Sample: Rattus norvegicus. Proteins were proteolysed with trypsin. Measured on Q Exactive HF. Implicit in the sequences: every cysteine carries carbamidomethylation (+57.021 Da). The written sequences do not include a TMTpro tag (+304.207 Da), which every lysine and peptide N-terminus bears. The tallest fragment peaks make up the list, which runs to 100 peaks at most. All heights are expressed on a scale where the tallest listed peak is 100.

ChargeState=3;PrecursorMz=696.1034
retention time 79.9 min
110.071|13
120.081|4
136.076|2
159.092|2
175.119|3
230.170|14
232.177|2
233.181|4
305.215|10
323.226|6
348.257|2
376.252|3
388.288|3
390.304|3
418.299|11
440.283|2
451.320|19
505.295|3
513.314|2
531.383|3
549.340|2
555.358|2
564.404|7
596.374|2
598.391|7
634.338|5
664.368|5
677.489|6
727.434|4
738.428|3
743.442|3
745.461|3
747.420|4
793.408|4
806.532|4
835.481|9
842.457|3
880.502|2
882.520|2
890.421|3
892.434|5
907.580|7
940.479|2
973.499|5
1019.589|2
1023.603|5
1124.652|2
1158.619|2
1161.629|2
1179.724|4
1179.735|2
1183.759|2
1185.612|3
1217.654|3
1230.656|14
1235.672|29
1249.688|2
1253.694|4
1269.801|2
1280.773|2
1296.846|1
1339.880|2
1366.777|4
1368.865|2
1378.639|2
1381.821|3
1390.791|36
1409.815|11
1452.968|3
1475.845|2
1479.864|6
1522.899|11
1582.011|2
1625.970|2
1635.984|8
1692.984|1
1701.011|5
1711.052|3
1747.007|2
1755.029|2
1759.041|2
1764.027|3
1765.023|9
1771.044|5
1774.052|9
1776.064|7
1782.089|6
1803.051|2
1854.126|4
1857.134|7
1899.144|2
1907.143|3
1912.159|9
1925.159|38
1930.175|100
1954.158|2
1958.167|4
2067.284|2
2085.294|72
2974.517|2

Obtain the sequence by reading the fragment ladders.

At charge 3+, a precursor m/z of 696.1034 gives a neutral mass of 2085.288 Da.

The y series is read from the C-terminus and starts from water plus a proton (19.018):
y1 451.320: +432.302 = K(+304.21)
y2 564.404: +113.084 = L/I
y3 677.489: +113.085 = L/I
y4 806.532: +129.043 = E
y5 907.580: +101.048 = T
y6 1339.880: +432.300 = K(+304.21)
y7 1452.968: +113.088 = L/I
y8 1582.011: +129.043 = E
y9 1711.052: +129.041 = E
Beyond the last y ion, up to the whole peptide (MH+): 375.24 = A with the terminal +304.21

The b ladder begins at 1.007 (a proton) and is read from the N-terminus:
b1 376.252: +375.245 = A with the terminal +304.21
b2 505.295: +129.043 = E
b3 634.338: +129.043 = E
b4 747.420: +113.082 = L/I
b5 1179.724: +432.304 = K(+304.21)
b6 1280.773: +101.049 = T
b7 1409.815: +129.042 = E
b8 1522.899: +113.084 = L/I
b9 1635.984: +113.085 = L/I
Between the last b ion and the whole peptide (MH+ - H2O): 432.30 = K(+304.21)

Calculated mass 2085.287 Da; matched peptide AEELKTELLK. Telling L from I takes more than these masses.

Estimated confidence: 99%
Peak assignments: y1 = 451.320, y2 = 564.404, y3 = 677.489, y4 = 806.532, y5 = 907.580, y6 = 1339.880, y7 = 1452.968, y8 = 1582.011, y9 = 1711.052, b1 = 376.252, b2 = 505.295, b3 = 634.338, b4 = 747.420, b5 = 1179.724, b6 = 1280.773, b7 = 1409.815, b8 = 1522.899, b9 = 1635.984, a1 = 348.257, a7 = 1381.821, tag ion = 305.215